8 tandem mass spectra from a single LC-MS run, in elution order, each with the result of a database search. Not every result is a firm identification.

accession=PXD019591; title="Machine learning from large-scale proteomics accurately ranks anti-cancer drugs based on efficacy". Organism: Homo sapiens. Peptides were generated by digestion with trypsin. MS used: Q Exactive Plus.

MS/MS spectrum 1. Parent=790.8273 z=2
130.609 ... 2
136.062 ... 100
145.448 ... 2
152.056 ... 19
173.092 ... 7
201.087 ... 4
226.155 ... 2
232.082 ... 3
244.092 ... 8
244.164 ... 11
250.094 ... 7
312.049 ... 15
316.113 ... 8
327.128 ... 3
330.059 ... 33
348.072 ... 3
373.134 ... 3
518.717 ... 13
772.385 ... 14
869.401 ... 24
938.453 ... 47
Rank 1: AEDGATPS[Phospho]PSNETPK
Certainty: strong
Modified residues: phosphorylation on S8; Precursor mass error: -0.2 ppm; Explained intensity: 36%; Neutral mass: 1579.640 Da
Fragment matches: 938.453 (y9-H3PO4), 772.385 (y7), 518.717 (y9^2+), 244.164 (y2), 316.113 (b3), 244.092 (int DGA), 173.092 (a2), 201.087 (b2), 373.134 (b4), 226.155 (y2-H2O)

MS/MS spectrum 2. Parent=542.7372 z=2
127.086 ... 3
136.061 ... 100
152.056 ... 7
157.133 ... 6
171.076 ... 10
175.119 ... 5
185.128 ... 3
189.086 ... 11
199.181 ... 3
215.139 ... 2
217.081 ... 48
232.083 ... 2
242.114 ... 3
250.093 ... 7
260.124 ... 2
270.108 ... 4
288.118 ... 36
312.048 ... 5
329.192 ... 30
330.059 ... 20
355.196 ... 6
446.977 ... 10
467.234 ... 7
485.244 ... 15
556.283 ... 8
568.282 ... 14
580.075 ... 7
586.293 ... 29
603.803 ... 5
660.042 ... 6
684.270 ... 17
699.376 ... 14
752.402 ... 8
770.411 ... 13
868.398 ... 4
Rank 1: TDALTSS[Phospho]PGR
Certainty: moderate
Other contenders: TDALTS[Phospho]SPGR - very weak
The doubt is over which residue is modified.
Neutral mass: 1083.460 Da
Fragment matches (best match): 217.081 (b2), 288.118 (b3), 329.192 (y3), 586.293 (y6-H3PO4), 684.270 (y6), 485.244 (y5-H3PO4), 699.376 (y7-H3PO4), 770.411 (y8-H3PO4), 189.086 (a2), 157.133 (int AL-CO), 175.119 (y1), 270.108 (b3-H2O), 868.398 (y8), 185.128 (int AL), 215.139 (int LT), 260.124 (a3)

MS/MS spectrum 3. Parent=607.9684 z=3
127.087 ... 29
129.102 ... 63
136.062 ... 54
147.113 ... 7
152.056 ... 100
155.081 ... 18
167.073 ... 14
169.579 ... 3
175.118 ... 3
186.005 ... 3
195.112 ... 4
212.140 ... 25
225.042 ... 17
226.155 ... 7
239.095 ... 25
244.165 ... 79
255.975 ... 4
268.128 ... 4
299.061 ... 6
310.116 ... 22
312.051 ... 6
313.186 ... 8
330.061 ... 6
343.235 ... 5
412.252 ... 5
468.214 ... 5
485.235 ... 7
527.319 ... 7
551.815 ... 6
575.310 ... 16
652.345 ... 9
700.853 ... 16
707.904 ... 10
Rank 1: KT[Phospho]PSKPPAQLS[Phospho]PSVPK
Certainty: strong
Modified residues: phosphorylation on T2 and phosphorylation on S11; Precursor mass error: -0.3 ppm; Explained intensity: 44%; Neutral mass: 1820.883 Da
Fragment matches: 244.165 (y2), 129.102 (y1-H2O), 212.140 (b2-H3PO4), 310.116 (b2), 575.310 (precursor-H3PO4^3+), 707.904 (y14-H3PO4^2+), 313.186 (int PSK), 226.155 (y2-H2O), 527.319 (y5), 147.113 (y1), 551.815 (y11-H3PO4^2+), 412.252 (y4-H2O), 343.235 (y3)

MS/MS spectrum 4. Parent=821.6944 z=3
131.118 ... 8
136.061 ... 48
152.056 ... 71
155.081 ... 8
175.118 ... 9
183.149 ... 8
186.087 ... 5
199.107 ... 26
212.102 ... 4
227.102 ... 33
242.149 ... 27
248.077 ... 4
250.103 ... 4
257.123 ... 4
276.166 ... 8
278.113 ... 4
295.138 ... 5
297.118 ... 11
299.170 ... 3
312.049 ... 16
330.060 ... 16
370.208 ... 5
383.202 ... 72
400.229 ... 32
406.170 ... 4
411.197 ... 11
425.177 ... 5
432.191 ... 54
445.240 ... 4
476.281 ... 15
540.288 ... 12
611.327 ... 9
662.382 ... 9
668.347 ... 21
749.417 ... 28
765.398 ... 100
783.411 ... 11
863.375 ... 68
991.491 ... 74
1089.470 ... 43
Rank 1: LQQGAGLES[Phospho]PQGQPEPGAAS[Phospho]PQR
Certainty: strong
Modified residues: phosphorylation on S9 and phosphorylation on S20; Precursor mass error: -0.6 ppm; Explained intensity: 69%; Neutral mass: 2462.061 Da
Fragment matches: 765.398 (y8-H3PO4), 991.491 (y10-H3PO4), 383.202 (y3-NH3), 863.375 (y8), 432.191 (y8^2+), 1089.470 (y10), 227.102 (int PE), 400.229 (y3), 242.149 (b2), 199.107 (int PE-CO), 668.347 (y7-H3PO4), 540.288 (y5-H3PO4), 411.197 (int PQGQ), 611.327 (y6-H3PO4), 175.118 (y1), 155.081 (int PG), 186.087 (int QG), 370.208 (b3), 257.123 (int QQ), 299.170 (int GAGL)

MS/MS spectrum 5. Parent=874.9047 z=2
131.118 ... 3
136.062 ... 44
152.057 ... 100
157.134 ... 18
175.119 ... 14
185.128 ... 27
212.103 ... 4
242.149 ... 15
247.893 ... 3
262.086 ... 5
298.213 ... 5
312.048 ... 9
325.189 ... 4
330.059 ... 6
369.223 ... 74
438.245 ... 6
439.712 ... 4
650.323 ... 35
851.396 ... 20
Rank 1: ALIQTC[Carbamidomethyl]LNSPDS[Phospho]PPR
Certainty: very strong
Modified residues: carbamidomethylation on C6 and phosphorylation on S12; Precursor mass error: -0.9 ppm; Explained intensity: 55%; Neutral mass: 1747.795 Da
Fragment matches: 369.223 (y3), 650.323 (y6-H3PO4), 185.128 (b2), 851.396 (y8-H3PO4), 157.134 (a2), 242.149 (int IQ), 175.119 (y1), 438.245 (y4-H3PO4), 262.086 (int TC[Carbamidomethyl]), 298.213 (b3)

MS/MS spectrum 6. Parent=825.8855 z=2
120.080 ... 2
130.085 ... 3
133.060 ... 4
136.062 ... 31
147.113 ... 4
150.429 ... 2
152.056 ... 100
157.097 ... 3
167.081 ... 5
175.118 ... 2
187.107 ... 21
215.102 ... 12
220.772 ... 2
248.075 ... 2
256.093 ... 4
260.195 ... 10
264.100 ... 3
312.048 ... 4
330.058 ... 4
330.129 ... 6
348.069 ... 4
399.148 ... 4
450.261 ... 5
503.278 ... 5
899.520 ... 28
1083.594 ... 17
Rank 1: DVDAS[Phospho]PSPLSVQDLK
Certainty: very strong
Modified residues: phosphorylation on S5; Precursor mass error: +0.9 ppm; Explained intensity: 38%; Neutral mass: 1649.756 Da
Fragment matches: 899.520 (y8), 187.107 (a2), 1083.594 (y10), 215.102 (b2), 260.195 (y2), 330.129 (b3), 450.261 (y8^2+), 503.278 (y4), 147.113 (y1), 130.085 (y1-NH3)

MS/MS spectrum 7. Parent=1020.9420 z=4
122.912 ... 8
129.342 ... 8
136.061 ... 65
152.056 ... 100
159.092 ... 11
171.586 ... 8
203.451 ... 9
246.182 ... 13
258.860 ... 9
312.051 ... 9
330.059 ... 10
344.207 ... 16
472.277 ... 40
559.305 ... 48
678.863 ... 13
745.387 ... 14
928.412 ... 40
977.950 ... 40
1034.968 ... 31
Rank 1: RTETSLPETEVDHNMDVNT[Phospho]EEDDDGELALWSPEVK
Certainty: weak
Neutral mass: 4079.739 Da
Fragment matches: 559.305 (y5), 472.277 (y4), 928.412 (b16^2+), 977.950 (b17^2+), 1034.968 (b18^2+), 745.387 (y6), 246.182 (y2), 159.092 (imm(W))

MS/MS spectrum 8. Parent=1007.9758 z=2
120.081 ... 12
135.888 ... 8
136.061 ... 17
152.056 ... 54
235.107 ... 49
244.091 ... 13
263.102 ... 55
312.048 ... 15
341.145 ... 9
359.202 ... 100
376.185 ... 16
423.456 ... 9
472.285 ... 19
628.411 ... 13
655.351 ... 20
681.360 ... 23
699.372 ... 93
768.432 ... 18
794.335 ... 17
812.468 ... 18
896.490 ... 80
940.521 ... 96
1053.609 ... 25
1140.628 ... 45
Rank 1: DFLSNEASLGAIGTS[Phospho]LPSR
Certainty: weak
Other contenders: DFLSNEASLGAIGT[Phospho]SLPSR - weak
The doubt is over which residue is modified.
Neutral mass: 2013.937 Da
Fragment matches (best match): 359.202 (y3), 940.521 (y10-H3PO4), 699.372 (y7-H3PO4), 263.102 (b2), 235.107 (a2), 1140.628 (y12-H3PO4), 1053.609 (y11-H3PO4), 472.285 (y4), 812.468 (y8-H3PO4), 376.185 (b3), 244.091 (int NE), 120.081 (imm(F))